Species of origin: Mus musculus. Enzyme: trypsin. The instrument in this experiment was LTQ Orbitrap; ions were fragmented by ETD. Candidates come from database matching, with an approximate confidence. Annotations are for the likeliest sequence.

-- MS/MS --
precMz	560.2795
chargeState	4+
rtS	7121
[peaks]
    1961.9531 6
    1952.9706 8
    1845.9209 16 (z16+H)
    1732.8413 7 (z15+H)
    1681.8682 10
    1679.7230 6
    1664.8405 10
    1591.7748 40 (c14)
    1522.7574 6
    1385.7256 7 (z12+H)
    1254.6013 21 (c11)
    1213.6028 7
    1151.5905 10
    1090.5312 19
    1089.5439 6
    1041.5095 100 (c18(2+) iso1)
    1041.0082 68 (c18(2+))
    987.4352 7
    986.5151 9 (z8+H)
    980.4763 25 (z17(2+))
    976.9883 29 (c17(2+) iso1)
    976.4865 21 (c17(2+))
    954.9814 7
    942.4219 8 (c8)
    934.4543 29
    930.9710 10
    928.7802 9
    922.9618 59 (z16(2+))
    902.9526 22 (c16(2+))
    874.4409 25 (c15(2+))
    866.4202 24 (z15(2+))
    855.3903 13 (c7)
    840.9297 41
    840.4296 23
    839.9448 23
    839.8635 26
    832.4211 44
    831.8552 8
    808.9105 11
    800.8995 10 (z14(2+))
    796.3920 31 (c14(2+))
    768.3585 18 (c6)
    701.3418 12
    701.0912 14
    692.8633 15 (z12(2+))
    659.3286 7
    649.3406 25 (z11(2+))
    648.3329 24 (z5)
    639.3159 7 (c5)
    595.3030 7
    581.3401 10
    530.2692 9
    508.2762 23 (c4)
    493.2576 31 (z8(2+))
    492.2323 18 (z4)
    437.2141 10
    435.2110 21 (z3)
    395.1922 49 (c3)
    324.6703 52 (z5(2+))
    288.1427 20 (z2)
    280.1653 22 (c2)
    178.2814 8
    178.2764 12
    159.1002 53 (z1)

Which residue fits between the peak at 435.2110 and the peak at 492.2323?
It works out to 57.0213, which fits glycine (G) (residue mass 57.0215).

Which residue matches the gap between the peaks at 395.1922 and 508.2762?
A difference of 113.0840 is observed; it matches leucine or isoleucine (L/I), residue mass 113.0841.

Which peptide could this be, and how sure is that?
#1 YVDLMESSIAQSIHRGFER [secure, 99%]

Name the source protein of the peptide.
Calcium-dependent secretion activator 1 (Cadps, Q80TJ1), residues 986 to 1004.

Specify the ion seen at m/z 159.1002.
The ion z1 gives the peak at m/z 159.1002; it corresponds to the last residue (R), charge 1+.

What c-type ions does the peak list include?
c2, c3, c4, c5, c6, c7, c8, c11, c14, c15, c16, c17 and c18.

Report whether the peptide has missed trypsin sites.
Number missed: 1, directly after R15.